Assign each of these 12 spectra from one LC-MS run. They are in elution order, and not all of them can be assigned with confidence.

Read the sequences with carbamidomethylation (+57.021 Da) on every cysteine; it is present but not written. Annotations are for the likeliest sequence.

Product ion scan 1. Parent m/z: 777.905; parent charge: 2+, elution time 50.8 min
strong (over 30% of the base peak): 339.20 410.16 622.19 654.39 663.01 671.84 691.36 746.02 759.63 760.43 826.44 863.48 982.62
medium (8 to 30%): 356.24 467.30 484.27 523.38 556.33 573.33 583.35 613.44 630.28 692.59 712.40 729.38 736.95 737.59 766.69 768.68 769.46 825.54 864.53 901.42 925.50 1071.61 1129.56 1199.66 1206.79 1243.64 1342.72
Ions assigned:
y3+ 356.24
y4+ 484.27
y5+ 583.35
y6+ 654.39
y8+ 826.44
y9+ 925.50
y10+ 982.62
y11+ 1129.56
y12+ 1243.64
y12++ 622.19
y13+ 1342.72
y13++ 671.84
b5+ 573.33
b6+ 630.28
b7+ 729.38
b9+ 901.42
b11+ 1071.61
b12+ 1199.66
y3-NH3+ 339.20
y4-NH3+ 467.30
y13-H2O++ 663.01
b5-NH3+ 556.33
b7-NH3+ 712.40
b6-NH3+ or y12-H2O++ 613.44
Sequences that fit:
* IVVNM(ox)GVGDAVQNSK(+8) 99%
Formula: C58[13C]6H111N17[15N]2O23S | Theoretical neutral mass: 1553.7963 Da | Source protein: Large ribosomal subunit protein uL5 (rplE, A6QJ80) | Organism: Staphylococcus aureus

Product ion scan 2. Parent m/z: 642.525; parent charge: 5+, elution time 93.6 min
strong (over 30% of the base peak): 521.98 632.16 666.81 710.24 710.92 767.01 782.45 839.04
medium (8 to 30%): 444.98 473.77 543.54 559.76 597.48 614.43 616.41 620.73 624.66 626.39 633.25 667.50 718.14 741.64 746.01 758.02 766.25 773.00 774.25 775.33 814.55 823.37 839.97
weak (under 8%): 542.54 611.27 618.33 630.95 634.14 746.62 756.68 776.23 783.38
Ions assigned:
y11++ 618.33
y12++ 666.81
y14++ 767.01
y15++ 823.37
b14++ 782.45
b14+++ 521.98
b15++ 839.04
Sequences that fit:
* NNGGGHLNHSLFWELLSPNSEEK(+8)GTVVEK(+8) 90%
Formula: C128[13C]12H214N36[15N]4O46 | Theoretical neutral mass: 3207.5920 Da | Source protein: Superoxide dismutase [Mn/Fe] 1 (sodA, P0A0J1) | Organism: Staphylococcus aureus

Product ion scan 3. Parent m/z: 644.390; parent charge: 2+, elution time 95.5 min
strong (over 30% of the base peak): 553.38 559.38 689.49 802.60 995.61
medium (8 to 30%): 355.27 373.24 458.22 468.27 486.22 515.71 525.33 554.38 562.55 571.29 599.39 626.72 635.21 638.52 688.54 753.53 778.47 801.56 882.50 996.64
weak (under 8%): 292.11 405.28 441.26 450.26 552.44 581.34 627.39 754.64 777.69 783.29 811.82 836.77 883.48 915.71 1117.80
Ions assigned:
y5+ 553.38
y6+ 689.49
y7+ 802.60
y8+ 915.71
y10+ 1117.80
y10++ 559.38
b4+ 373.24
b5+ 486.22
b6+ 599.39
b11++ 552.44
b4-H2O+ 355.27
b5-H2O+ 468.27
b6-H2O+ 581.34
a5+ or y8++ 458.22
prec-H2O++ 635.21
y5+ 13C 554.38
Sequences that fit:
* GLSDILK(+8)PALSR(+10) 99%
Formula: C44[13C]12H100N10[15N]6O17 | Theoretical neutral mass: 1286.7677 Da | Source protein: ATP-dependent Clp protease ATP-binding subunit ClpL (clpL, Q99R88) | Organism: Staphylococcus aureus

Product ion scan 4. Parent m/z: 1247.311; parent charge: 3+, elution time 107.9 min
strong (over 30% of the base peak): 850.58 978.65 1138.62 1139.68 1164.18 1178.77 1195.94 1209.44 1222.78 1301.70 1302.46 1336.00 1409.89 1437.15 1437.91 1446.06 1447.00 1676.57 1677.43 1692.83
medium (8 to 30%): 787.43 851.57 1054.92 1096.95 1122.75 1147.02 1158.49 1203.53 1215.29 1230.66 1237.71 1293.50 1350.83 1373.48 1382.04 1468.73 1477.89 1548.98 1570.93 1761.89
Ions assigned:
y8+ 850.58
y10+ 978.65
y11+ 1138.62
y12+ 1237.71
y13+ 1350.83
y21++ 1096.95
y32++ 1676.57
y34+++ 1209.44
b7+ 787.43
b11+ 1222.78
b14+ 1548.98
b22++ 1195.94
b24++ 1301.70
b25++ 1382.04
b27++ 1446.06
b21-H2O++ 1122.75
y8+ 13C 851.57
y11+ 13C 1139.68
Sequences that fit:
* DK(+8)HPDADK(+8)LSVLNVNVGNDTLQIVCGAPNVEAGQK(+8) 90%
Formula: C139[13C]18H259N41[15N]6O55S | Theoretical neutral mass: 3738.9061 Da | Source protein: Uncharacterized protein (NWMN_1635, A0A0H3KDC8) | Organism: Staphylococcus aureus

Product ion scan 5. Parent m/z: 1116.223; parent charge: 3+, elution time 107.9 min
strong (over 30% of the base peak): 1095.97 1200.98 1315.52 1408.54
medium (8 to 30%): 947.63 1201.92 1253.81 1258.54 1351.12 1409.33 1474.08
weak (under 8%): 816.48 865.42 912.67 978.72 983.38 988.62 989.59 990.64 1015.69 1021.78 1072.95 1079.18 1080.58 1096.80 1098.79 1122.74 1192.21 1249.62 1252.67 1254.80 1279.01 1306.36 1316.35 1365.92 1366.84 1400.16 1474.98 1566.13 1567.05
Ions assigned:
y9+ 1021.78
y19++ 1095.97
y21++ 1200.98
y22++ 1258.54
y23++ 1315.52
y24++ 1351.12
y25++ 1408.54
y26++ 1474.08
b9+ 947.63
Sequences that fit:
* ISEAMDANDPIPEMYYLDVASPGAER(+10)PIK(+8)K(+8) 90%
Formula: C128[13C]18H230N28[15N]8O48S2 | Theoretical neutral mass: 3345.6471 Da | Source protein: Ribosome maturation factor RimP (rimP, A6QGG5) | Organism: Staphylococcus aureus

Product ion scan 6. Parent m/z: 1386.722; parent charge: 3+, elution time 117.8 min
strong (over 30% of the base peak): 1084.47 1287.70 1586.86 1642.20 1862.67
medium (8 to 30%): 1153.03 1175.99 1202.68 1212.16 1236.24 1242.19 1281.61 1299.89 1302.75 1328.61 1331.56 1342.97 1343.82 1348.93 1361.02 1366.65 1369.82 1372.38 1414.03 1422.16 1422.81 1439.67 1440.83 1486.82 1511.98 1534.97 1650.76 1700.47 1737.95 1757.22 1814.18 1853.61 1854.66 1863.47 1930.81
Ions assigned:
y12+ 1302.75
y13+ 1439.67
y16+ 1737.95
y21++ 1084.47
y22++ 1153.03
y26++ 1342.97
y28++ 1422.16
y32++ 1650.76
b23++ 1175.99
y13+ 13C 1440.83
Sequences that fit:
* DAIK(+8)PNLVQSIEGTPALVHGGPFANIAHGCNSILATETAR(+10) 60%
* something unlisted 40%

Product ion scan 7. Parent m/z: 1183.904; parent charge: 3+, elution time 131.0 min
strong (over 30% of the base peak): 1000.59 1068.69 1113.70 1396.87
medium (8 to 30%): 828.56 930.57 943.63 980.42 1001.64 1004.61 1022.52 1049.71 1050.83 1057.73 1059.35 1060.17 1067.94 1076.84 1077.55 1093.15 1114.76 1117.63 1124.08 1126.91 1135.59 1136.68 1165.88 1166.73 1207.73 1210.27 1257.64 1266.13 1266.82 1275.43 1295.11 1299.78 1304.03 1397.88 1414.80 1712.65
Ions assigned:
y8+ 943.63
y9+ 1000.59
y10+ 1113.70
y11+ 1299.78
y12+ 1396.87
b10+ 1135.59
b20++ 1077.55
b9-H2O+ 1004.61
b20-H2O++ 1068.69
b22-H2O++ 1210.27
b23-H2O++ 1266.82
y7-H2O+ or y15++ 828.56
b9+ or y19++ 1022.52
y9+ 13C 1001.64
y10+ 13C 1114.76
b10+ 13C 1136.68
y12+ 13C 1397.88
Sequences that fit:
* EQSNIEHIAIGWQSEGN(deam)TGTPWLGPDVQDLTR 45%
* EQSNIEHIAIGWQSEGNTGTPWLGPDVQDLTR isolated at M+1 25%
* EQSNIEHIAIGWQ(deam)SEGNTGTPWLGPDVQDLTR 10%
* something unlisted 20%

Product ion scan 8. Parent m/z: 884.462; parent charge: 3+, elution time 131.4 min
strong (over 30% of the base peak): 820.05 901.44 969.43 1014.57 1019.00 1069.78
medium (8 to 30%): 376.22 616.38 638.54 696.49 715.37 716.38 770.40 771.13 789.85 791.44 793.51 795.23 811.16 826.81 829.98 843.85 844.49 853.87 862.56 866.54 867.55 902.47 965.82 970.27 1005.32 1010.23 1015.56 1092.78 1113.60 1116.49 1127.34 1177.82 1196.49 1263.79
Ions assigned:
y6+ 696.49
y7+ 795.23
y12++ 638.54
b17++ 843.85
b22++ 1092.78
b8-NH3+ 715.37
b20-H2O++ 969.43
b8-NH3+ 13C 716.38
Sequences that fit:
* AGALAANYPFATIDPNVGIVEVPDAR(+10) 50%
* something unlisted 50%

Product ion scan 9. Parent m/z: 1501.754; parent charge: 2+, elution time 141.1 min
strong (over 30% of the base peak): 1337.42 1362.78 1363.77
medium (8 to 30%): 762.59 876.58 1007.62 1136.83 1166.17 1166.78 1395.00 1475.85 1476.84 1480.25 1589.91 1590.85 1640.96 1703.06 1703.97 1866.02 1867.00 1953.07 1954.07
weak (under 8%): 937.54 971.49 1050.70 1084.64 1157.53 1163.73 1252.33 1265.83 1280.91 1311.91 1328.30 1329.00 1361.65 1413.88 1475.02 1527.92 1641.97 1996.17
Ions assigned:
y6+ 762.59
y7+ 876.58
y8+ 1007.62
y9+ 1136.83
y10+ 1265.83
y11+ 1362.78
y12+ 1475.85
y13+ 1589.91
y14+ 1703.06
y15+ 1866.02
y16+ 1953.07
y19++ 1166.17
y21++ 1252.33
y22++ 1280.91
y23++ 1337.42
y24++ 1395.00
b9+ 937.54
b10+ 1050.70
b13+ 1413.88
b14+ 1527.92
b15+ 1640.96
b18+ 1996.17
y11+ 13C 1363.77
y12+ 13C 1476.84
y13+ 13C 1590.85
b15+ 13C 1641.97
y14+ 13C 1703.97
y16+ 13C 1954.07
Sequences that fit:
* TLDIGGDK(+8)ELSYLNLPEEMNPFLGYR(+10) 99%
Formula: C122[13C]12H206N26[15N]6O43S | Theoretical neutral mass: 3001.4862 Da

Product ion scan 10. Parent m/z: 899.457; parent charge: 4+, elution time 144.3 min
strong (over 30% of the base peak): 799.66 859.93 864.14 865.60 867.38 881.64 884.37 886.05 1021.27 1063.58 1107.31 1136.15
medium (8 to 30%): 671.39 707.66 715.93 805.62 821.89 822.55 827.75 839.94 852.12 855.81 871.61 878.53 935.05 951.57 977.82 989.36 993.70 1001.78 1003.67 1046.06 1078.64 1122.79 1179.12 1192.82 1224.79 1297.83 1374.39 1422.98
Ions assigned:
y14++ 821.89
y15++ 878.53
y16++ 935.05
y18++ 1021.27
y19++ 1078.64
y20++ 1136.15
y21++ 1192.82
y23++ 1297.83
y23+++ 865.60
y28+++ 1046.06
b17++ 864.14
Sequences that fit:
* ATDATIDSLLPLLDDGDILIDGGNTNYQDTIR(+10)R(+10) 90%
Formula: C140[13C]12H248N34[15N]8O57 | Theoretical neutral mass: 3593.7964 Da | Source protein: 6-phosphogluconate dehydrogenase, decarboxylating (gnd, Q931R3) | Organism: Staphylococcus aureus

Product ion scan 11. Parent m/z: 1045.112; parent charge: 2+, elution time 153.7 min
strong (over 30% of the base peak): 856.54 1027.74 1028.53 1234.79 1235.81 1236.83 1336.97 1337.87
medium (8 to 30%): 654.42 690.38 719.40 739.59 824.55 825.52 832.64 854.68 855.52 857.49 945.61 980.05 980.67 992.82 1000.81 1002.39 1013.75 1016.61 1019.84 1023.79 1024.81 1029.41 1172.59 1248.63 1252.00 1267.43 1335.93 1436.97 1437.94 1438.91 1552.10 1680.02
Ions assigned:
y6+ 654.42
y8+ 824.55
y12+ 1234.79
y13+ 1335.93
b8+ 855.52
Sequences that fit:
* DVVLLDVTPLSLGIEILGGR(+10) 60%
* something unlisted 40%

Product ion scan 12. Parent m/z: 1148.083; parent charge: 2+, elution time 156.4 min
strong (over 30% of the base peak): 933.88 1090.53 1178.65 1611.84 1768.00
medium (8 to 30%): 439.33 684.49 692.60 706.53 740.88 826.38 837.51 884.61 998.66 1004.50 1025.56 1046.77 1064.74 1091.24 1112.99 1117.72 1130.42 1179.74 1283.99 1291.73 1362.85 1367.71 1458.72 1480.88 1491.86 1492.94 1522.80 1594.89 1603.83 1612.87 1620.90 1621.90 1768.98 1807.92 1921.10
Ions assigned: no assignments
Sequences that fit: not identified

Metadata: The sample was prepared from Staphylococcus aureus subsp. aureus str. Newman. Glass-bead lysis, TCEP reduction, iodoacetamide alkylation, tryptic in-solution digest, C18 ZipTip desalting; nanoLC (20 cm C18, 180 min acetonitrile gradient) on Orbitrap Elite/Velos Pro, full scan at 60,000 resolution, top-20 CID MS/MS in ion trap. Proteolytic enzyme: trypsin. MS2 fragmentation method: CID. Fragment tolerance: 0.5 m/z.